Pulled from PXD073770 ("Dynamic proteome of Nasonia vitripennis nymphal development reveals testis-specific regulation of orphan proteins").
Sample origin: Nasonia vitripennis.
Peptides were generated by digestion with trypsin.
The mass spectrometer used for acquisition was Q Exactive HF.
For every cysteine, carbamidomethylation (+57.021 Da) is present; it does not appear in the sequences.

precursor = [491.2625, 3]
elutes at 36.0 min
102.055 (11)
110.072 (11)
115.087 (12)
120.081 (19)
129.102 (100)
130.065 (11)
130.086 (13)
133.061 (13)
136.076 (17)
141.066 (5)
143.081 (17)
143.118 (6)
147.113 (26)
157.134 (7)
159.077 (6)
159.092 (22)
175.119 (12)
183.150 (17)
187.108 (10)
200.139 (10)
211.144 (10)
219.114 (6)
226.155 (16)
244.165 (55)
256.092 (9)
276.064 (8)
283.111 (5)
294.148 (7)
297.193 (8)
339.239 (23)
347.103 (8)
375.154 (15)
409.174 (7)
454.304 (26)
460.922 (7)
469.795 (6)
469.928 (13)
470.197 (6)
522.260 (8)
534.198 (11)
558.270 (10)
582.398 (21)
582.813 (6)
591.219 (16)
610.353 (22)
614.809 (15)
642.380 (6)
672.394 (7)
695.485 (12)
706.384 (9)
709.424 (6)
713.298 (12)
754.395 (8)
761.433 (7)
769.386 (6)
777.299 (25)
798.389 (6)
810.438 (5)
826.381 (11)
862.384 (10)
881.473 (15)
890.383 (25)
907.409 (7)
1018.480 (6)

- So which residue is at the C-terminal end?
  K, lysine.

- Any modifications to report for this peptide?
  Yes, as follows: oxidation on M1.

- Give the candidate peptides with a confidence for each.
  M(+15.99)RDDGWIKPLPK, probability 99%

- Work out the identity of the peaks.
  129.102 is y1-H2O, 130.086 is y1-NH3, 147.113 is y1, 159.092 is imm(W), 226.155 is y2-H2O, 244.165 is y2, 339.239 is y3-H2O, 454.304 is y4, 469.795 is y8++, 469.928 is prec-CH4SO+++, 470.197 is b4-CH4SO, 534.198 is b4, 558.270 is b9++, 582.398 is y5, 591.219 is b5, 614.809 is b10++, 695.485 is y6, 713.298 is b6-CH4SO, 777.299 is b6, 826.381 is b7-CH4SO, 862.384 is a7, 890.383 is b7, 1018.480 is b8

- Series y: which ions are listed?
  y1, y2, y4, y5, y6 and y8.

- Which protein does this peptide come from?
  Alpha-mannosidase (A0A7M7GHV9), residues 878 to 889; it is shared, with other genes numbering 1.